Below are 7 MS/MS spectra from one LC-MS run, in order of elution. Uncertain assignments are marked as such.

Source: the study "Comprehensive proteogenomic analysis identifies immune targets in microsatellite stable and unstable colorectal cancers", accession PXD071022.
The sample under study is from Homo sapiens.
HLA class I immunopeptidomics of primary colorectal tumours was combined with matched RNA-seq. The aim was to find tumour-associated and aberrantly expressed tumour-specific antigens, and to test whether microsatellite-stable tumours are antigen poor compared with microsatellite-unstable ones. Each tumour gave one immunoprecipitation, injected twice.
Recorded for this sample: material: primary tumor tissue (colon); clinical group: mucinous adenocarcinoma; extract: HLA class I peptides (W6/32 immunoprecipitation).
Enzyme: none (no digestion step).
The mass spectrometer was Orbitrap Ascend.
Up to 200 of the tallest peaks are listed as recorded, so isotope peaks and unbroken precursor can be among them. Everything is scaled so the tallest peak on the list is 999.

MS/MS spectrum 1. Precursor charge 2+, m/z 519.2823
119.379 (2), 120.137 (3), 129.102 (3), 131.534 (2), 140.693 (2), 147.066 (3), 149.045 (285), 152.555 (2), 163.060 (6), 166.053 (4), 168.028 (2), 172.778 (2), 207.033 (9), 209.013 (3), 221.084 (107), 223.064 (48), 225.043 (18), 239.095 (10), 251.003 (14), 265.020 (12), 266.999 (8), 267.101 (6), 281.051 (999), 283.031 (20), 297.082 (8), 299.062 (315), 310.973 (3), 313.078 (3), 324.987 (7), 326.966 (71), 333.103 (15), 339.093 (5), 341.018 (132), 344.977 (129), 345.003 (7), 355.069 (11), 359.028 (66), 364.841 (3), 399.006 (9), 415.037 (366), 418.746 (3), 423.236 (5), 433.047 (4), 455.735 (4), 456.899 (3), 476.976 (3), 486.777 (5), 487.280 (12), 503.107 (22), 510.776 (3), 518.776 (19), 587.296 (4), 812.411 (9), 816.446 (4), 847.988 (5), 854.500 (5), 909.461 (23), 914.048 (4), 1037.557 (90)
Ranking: {"KPPQPPARM[Oxidation]": "60%"}
Marked peaks:
* 166.053 = y(1)
* 587.296 = y(5)
* 812.411 = y(7)
* 909.461 = y(8)
* 854.500 = b(8)-H2O
* 487.280 = precursor-CH4SO(2+)
* 510.776 = precursor-NH3(2+)
* 1037.557 = precursor

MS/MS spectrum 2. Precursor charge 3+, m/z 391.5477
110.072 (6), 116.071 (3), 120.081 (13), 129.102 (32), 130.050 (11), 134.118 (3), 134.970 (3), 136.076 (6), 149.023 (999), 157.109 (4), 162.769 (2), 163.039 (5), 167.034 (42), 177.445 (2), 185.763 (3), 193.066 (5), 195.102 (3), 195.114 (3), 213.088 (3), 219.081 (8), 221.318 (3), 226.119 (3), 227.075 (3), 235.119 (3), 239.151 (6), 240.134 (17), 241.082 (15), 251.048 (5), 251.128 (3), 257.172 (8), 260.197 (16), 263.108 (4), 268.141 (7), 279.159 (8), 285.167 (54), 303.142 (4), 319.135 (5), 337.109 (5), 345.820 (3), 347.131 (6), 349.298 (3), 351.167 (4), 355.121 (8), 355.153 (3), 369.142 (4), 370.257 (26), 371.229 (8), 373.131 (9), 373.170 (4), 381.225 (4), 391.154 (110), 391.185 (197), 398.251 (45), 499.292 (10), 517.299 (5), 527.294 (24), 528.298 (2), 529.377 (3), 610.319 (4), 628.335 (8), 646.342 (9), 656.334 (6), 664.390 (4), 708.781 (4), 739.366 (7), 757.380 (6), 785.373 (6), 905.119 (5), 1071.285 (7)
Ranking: {"RQLEEEQKL": "90%"}
Marked peaks:
* 260.197 = y(2)
* 517.299 = y(4)
* 646.342 = y(5)
* 285.167 = b(2)
* 398.251 = b(3)
* 527.294 = b(4)
* 656.334 = b(5)
* 785.373 = b(6)
* 371.229 = y(3)-NH3
* 499.292 = y(4)-H2O
* 628.335 = y(5)-H2O
* 757.380 = y(6)-H2O
* 268.141 = b(2)-NH3
* 381.225 = b(3)-NH3
* 257.172 = a(2)
* 370.257 = a(3)
* 528.298 = b(4)+i

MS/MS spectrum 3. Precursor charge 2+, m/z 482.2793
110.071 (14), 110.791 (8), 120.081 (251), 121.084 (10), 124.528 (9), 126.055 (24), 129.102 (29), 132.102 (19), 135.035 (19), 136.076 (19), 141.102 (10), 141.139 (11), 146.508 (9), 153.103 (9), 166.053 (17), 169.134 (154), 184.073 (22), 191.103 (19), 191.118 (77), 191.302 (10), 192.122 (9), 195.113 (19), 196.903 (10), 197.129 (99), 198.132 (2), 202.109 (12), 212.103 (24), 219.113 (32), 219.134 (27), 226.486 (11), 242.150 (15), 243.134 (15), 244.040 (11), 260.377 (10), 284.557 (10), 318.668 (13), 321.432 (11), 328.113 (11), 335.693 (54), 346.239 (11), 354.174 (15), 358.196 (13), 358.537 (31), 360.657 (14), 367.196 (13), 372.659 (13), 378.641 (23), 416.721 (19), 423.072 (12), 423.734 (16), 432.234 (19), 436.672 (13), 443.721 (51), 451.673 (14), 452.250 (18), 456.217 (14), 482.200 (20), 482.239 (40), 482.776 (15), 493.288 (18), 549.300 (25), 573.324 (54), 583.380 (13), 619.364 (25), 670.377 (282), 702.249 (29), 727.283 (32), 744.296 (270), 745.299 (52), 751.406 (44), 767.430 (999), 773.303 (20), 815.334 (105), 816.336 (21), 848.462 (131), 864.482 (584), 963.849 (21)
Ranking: {"VPPPPEKSL": "99%"}
Marked peaks:
* 132.102 = y(1)
* 219.134 = y(2)
* 573.324 = y(5)
* 670.377 = y(6)
* 335.693 = y(6)(2+)
* 767.430 = y(7)
* 864.482 = y(8)
* 197.129 = b(2)
* 169.134 = a(2)
* 195.113 = int(PP)
* 452.250 = int(PPEK)
* 549.300 = int(PPPEK)
* 198.132 = b(2)+i

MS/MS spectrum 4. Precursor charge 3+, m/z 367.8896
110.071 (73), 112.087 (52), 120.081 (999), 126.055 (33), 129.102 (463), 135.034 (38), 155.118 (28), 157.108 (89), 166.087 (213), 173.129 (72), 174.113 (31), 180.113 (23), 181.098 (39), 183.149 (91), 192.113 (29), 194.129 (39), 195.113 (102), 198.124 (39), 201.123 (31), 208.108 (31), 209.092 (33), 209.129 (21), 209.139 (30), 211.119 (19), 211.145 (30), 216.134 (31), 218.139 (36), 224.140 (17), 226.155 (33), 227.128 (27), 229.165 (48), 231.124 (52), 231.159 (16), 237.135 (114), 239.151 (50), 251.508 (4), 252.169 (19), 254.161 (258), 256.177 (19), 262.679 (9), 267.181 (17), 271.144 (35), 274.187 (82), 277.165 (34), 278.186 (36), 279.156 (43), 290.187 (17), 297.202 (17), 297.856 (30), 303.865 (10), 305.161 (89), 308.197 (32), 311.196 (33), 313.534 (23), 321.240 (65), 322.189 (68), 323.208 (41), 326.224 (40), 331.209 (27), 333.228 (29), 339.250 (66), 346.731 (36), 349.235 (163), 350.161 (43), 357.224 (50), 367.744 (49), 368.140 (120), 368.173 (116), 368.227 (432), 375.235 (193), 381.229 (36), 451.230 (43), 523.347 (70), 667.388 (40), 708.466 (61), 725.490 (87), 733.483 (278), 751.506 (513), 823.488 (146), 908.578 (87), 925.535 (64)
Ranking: {"RPIRKGDIF": "99%"}
Marked peaks:
* 166.087 = y(1)
* 254.161 = b(2)
* 523.347 = b(4)
* 326.224 = b(5)(2+)
* 708.466 = b(6)
* 823.488 = b(7)
* 237.135 = b(2)-NH3
* 349.235 = b(3)-H2O
* 339.250 = a(3)
* 667.388 = int(PIRKGD)
* 112.087 = R-NH3 immonium
* 120.081 = F immonium

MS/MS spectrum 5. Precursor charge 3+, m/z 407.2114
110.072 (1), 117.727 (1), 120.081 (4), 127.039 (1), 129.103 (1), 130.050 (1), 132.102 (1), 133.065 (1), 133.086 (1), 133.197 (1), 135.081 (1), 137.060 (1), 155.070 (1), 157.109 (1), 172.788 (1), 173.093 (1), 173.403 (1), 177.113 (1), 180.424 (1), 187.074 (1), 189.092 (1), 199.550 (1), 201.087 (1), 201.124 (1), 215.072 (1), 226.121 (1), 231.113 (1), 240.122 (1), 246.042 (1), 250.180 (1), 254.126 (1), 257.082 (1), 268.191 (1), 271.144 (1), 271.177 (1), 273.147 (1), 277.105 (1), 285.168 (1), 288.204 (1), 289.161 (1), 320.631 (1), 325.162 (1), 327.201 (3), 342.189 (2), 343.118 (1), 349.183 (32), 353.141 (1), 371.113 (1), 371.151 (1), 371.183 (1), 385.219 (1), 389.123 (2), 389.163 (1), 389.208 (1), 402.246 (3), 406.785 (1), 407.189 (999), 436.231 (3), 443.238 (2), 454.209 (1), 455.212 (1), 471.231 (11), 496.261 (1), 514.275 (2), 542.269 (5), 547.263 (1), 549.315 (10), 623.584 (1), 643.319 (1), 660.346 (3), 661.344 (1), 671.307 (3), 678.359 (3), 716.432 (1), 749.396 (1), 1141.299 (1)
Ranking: {"RQGEAEFNRI": "99%"}
Marked peaks:
* 132.102 = y(1)
* 288.204 = y(2)
* 402.246 = y(3)
* 549.315 = y(4)
* 678.359 = y(5)
* 749.396 = y(6)
* 285.168 = b(2)
* 342.189 = b(3)
* 471.231 = b(4)
* 542.269 = b(5)
* 671.307 = b(6)
* 271.177 = y(2)-NH3
* 385.219 = y(3)-NH3
* 660.346 = y(5)-H2O
* 325.162 = b(3)-NH3
* 454.209 = b(4)-NH3
* 443.238 = a(4)
* 514.275 = a(5)
* 643.319 = a(6)
* 173.093 = int(EA-CO)
* 187.074 = int(GE)
* 201.087 = int(EA)
* 547.263 = int(EFNR)
* 120.081 = F immonium
* 455.212 = b(4)-NH3+i
* 661.344 = y(5)-H2O+i

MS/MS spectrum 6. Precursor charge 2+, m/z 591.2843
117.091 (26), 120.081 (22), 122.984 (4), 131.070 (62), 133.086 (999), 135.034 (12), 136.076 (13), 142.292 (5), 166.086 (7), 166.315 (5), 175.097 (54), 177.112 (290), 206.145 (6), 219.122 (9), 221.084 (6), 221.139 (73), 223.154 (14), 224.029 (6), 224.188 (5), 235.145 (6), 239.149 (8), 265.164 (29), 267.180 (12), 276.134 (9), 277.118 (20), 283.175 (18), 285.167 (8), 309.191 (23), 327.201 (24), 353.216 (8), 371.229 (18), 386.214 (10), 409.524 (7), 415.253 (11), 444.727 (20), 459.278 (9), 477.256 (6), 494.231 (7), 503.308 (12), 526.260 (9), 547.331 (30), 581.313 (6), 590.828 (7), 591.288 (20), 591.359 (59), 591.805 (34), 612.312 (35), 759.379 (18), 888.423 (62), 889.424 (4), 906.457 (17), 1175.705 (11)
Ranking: {"RQTPEFEQF": "90%"}
Marked peaks:
* 166.086 = y(1)
* 285.167 = b(2)
* 386.214 = b(3)
* 612.312 = b(5)
* 759.379 = b(6)
* 888.423 = b(7)
* 276.134 = y(2)-H2O
* 277.118 = y(2)-NH3
* 120.081 = F immonium
* 889.424 = b(7)+i

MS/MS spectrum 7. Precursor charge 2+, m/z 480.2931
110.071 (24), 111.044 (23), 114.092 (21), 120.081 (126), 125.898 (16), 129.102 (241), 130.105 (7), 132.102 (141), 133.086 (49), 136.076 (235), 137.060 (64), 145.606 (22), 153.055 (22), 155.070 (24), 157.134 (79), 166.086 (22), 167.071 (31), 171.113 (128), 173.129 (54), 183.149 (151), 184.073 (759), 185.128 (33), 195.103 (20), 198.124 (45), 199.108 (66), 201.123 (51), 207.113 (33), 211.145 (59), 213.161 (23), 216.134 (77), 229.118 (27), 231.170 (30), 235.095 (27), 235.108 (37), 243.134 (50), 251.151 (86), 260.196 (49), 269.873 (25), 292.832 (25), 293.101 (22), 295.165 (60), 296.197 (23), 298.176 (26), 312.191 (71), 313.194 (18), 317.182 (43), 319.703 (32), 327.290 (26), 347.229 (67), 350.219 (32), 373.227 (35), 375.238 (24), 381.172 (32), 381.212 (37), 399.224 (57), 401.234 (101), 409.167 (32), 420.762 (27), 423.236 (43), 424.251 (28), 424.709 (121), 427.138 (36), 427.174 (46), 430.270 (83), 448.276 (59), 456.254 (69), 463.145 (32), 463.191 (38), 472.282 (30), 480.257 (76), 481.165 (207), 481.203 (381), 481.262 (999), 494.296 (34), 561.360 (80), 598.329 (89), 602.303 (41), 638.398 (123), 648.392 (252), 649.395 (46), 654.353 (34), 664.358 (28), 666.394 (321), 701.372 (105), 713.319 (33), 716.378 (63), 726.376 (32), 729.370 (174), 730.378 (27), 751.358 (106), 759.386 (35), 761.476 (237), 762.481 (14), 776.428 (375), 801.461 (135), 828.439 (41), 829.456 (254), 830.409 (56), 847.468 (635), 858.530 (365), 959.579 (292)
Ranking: {"TPLSITSKL": "99%"}
Marked peaks:
* 132.102 = y(1)
* 260.196 = y(2)
* 347.229 = y(3)
* 448.276 = y(4)
* 561.360 = y(5)
* 648.392 = y(6)
* 761.476 = y(7)
* 858.530 = y(8)
* 199.108 = b(2)
* 312.191 = b(3)
* 399.224 = b(4)
* 114.092 = y(1)-H2O
* 430.270 = y(4)-H2O
* 420.762 = y(8)-H2O(2+)
* 381.212 = b(4)-H2O
* 494.296 = b(5)-H2O
* 171.113 = a(2)
* 959.579 = precursor
* 298.176 = int(PLS)
* 317.182 = int(TSK)
* 313.194 = b(3)+i
* 649.395 = y(6)+i
* 762.481 = y(7)+i